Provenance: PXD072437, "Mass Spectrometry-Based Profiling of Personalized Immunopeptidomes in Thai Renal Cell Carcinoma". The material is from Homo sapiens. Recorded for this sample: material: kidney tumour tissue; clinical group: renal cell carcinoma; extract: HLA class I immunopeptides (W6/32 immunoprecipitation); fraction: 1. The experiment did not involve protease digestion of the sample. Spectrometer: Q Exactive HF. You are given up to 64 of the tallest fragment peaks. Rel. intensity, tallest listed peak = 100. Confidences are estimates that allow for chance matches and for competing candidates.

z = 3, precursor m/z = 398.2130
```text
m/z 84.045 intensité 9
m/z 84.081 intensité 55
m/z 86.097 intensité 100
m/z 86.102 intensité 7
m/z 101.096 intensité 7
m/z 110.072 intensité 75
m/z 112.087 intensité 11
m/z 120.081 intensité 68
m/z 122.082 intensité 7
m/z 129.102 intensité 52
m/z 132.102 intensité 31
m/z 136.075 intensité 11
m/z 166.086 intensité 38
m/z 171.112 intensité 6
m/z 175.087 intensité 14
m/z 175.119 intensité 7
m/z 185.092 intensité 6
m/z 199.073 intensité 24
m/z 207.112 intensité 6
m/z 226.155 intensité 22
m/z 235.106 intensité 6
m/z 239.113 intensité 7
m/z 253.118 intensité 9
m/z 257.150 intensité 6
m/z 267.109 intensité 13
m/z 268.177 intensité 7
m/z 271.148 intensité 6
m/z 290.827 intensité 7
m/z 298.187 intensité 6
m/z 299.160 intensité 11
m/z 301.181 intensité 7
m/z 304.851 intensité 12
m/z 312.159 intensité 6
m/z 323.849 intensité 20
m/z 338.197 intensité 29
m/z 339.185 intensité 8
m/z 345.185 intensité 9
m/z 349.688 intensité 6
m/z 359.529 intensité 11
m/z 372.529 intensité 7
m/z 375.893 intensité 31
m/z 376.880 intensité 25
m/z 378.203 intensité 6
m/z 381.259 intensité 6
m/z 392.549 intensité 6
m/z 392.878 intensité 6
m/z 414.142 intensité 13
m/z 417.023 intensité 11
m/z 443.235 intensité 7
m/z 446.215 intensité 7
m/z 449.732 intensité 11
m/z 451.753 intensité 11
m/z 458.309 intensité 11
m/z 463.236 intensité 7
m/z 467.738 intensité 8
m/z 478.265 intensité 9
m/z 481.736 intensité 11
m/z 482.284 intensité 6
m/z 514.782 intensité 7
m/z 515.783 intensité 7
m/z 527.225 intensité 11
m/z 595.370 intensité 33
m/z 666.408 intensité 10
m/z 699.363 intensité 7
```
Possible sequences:
#1 HEM[Oxidation]LAHRAVL (secure)
Modifications: oxidation on M3
Formula: C51H85N17O14S
Error: -0.9 ppm
Intensity explained: 37%
Bond coverage: 8 of 9
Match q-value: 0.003
Species: Homo sapiens
Precursor neutral mass: 1191.617 Da
Residues whose order the peaks leave open: H1-E2
Explained peaks:
84.045  E-H2O immonium
86.097  L/I immonium
110.072  H immonium
112.087  R-NH3 immonium
132.102  y1
239.113  a2
267.109  b2
298.187  y5(2+)
376.880  parent-CH4SO(3+)
414.142  b3
446.215  b7(2+)
458.309  y4
481.736  b8(2+)
527.225  b4
595.370  y5
666.408  y6